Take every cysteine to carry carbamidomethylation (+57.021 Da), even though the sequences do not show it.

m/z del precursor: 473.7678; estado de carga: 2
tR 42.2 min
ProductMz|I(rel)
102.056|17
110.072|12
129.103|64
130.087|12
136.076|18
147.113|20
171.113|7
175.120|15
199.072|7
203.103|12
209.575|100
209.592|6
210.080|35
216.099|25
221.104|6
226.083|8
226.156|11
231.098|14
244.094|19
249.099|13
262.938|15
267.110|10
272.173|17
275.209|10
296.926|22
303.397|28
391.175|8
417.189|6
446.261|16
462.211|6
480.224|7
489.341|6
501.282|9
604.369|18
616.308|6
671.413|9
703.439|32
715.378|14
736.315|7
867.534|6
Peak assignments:
y1 +K 147.113
y2 +K 275.209
y4 +TI 489.341
y5 +D 604.369
y6 +V 703.439
b2 +NE 244.094
y1-H2O 129.103
y1-NH3 130.087
b2-H2O 226.083
a2 216.099
E immonium 102.056
Peptide: NEVDTIKK - 0.99
Modified residues: none | Theoretical neutral mass: 945.5131 Da | Matched intensity: 34% | Bond coverage: 5 of 7 | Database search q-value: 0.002 | Taxon: Drosophila melanogaster | Precursor neutral mass: 945.521 Da

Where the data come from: organism=Drosophila melanogaster. Digested with trypsin. Method used for fragmentation: HCD.